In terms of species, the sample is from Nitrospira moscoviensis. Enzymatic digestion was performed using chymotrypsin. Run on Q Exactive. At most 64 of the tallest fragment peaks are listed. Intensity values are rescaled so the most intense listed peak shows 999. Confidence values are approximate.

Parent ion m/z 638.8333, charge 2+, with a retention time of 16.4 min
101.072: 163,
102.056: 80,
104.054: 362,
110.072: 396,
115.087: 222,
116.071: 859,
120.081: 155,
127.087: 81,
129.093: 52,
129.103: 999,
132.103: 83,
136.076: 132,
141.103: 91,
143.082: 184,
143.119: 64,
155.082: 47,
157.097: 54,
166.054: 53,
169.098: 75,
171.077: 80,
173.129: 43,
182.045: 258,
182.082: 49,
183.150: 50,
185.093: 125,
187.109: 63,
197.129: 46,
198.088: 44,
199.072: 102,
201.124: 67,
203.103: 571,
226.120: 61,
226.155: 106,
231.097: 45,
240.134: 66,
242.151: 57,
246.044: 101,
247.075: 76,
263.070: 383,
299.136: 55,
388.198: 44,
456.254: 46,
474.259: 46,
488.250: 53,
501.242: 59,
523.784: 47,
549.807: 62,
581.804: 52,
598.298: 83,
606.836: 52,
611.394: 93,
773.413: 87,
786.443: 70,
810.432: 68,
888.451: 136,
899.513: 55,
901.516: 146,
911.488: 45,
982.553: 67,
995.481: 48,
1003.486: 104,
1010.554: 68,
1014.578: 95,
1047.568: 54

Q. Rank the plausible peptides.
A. DM[+15.9949]IKDRISVSP (secure, 99%)

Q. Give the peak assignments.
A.
104.054	immonium M
116.071	y1
185.093	y2-H2O
199.072	b2-CH4SO
203.103	y2
263.070	b2
388.198	b6++
488.250	b8++
606.836	precursor-CH4SO++
773.413	y7
888.451	b7
901.516	y8
1014.578	y9

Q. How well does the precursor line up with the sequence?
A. Against the calculated m/z of 638.8319, the error is +2.2 ppm.

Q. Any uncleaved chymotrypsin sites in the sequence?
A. Count: 0.

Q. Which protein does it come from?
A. Uncharacterized protein (NITMOv2_0954, A0A0K2G8V4), residues 219 to 229.

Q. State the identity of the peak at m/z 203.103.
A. The signal at m/z 203.103 is annotated y2: the last 2 residues (SP), charge 1+.